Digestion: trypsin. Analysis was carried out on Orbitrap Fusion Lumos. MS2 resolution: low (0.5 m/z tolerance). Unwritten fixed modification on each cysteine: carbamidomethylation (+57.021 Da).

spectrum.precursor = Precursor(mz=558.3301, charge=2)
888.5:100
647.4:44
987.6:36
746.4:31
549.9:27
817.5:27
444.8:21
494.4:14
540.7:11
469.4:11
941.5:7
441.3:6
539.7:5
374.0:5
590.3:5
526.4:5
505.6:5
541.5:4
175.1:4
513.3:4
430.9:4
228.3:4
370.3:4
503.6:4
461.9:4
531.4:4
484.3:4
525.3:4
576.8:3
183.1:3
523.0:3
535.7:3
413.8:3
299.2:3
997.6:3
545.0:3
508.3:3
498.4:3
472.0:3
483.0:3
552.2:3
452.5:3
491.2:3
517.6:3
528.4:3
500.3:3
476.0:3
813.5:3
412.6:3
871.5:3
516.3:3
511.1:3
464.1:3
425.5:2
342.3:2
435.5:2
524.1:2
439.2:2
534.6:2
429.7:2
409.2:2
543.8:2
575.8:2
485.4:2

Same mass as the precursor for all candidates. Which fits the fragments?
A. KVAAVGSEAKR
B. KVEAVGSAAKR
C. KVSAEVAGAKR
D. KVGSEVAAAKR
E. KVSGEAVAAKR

Best fit: A
Matched b and y ions stand at 19 for A, 9 for B, 10 for C, 10 for D and 9 for E.

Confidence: very high, 99%
Fragment annotation: 175.1 y1 | 590.3 y5 | 647.4 y6 | 746.4 y7 | 817.5 y8 | 888.5 y9 | 444.8 y9++ | 987.6 y10 | 494.4 y10++ | 228.3 b2 | 299.2 b3 | 370.3 b4 | 469.4 b5 | 526.4 b6 | 813.5 b9 | 941.5 b10 | 871.5 y9-NH3 | 508.3 b6-H2O | 342.3 a4 | 441.3 a5 | 498.4 a6